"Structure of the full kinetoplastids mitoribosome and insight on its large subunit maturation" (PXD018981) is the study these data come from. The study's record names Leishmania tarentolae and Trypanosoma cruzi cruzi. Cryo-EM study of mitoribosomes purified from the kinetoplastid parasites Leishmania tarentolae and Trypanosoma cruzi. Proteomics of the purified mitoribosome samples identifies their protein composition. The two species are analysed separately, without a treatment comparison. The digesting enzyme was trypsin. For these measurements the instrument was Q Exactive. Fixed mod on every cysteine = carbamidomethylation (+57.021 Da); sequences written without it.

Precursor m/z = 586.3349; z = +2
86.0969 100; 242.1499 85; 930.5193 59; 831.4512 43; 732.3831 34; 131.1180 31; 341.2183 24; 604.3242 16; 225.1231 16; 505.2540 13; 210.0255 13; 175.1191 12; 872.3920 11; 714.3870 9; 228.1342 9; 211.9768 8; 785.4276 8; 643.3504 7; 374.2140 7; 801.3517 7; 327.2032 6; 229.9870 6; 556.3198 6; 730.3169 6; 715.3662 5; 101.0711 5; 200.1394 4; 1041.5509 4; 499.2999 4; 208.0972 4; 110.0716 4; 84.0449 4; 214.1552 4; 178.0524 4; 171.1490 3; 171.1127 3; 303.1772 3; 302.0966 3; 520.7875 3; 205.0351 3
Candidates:
- IQVVQVMAQR: 99%
Modified residues: none
Precursor mass error: +0.8 ppm
Backbone bonds with an ion: 8 of 9
From protein: Ubiquitin-like domain-containing protein (LtaPh_2522800, A0A640KJV3)
Protein positions: 106-115
Organism: Leishmania tarentolae
Order taken from the database: I1-Q2
Marked peaks: y(1) (175.12); y(2) (303.18); y(3) (374.21); y(4) (505.25); y(5) (604.32); y(6) (732.38); y(7) (831.45); y(8) (930.52); b(2) (242.15); b(3) (341.22); y(9)-NH3 (1041.55); b(2)-NH3 (225.12); a(2) (214.16); int(QV-CO) (200.14); int(QV) (228.13); int(QVV) (327.20); imm Q-NH3 (84.04); imm L/I (86.10); imm Q (101.07)
Another precursor seems to contribute: HYGGSLDAAVAASGPGVAR (3+), giving y(5) (499.30); y(6) (556.32); y(7) (643.35); y(8) (714.39); b(7) (730.32); y(9) (785.43); b(8) (801.35); b(9) (872.39)